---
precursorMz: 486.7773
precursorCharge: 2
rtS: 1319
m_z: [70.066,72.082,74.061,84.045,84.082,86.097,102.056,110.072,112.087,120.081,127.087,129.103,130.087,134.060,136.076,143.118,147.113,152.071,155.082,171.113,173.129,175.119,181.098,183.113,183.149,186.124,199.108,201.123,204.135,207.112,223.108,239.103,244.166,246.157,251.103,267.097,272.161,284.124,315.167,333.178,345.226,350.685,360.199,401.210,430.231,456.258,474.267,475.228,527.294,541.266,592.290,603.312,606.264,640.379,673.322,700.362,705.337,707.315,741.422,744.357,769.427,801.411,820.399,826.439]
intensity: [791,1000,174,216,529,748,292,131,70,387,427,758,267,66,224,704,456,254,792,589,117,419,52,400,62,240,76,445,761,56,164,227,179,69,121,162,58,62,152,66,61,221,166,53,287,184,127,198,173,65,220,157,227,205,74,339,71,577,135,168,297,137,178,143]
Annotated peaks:
- 147.113: y1 +K
- 204.135: y2 +G
- 333.178: y3 +E
- 456.258: b4
- 527.294: b5 +A
- 640.379: b6 +L
- 769.427: b7 +E
- 826.439: b8 +G
- 129.103: y1-H2O
- 130.087: y1-NH3
- 186.124: y2-H2O
- 315.167: y3-H2O
- 741.422: a7
- 84.045: immonium E-H2O
- 84.082: immonium K-NH3
- 86.097: immonium L/I
- 102.056: immonium E
- 112.087: immonium R-NH3
Assignment: ARLDALEGK [firm]
Mods: none; Chemical formula: C41H73N13O14; Theoretical neutral mass: 971.5400 Da; Backbone bonds with an ion: 5 of 8; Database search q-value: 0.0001; Protein's organism: Paracoccus denitrificans; Residues whose order the peaks leave open: A1-D4

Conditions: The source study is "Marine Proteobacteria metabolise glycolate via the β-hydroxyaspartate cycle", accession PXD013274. Origin (species): Paracoccus denitrificans PD1222. Conditions of this sample: strain: PD1222; material: cells; time: mid-exponential phase; extract: SDS lysate, tryptic peptides (SP3). Digestion of the proteins employed trypsin. Instrument = Q Exactive.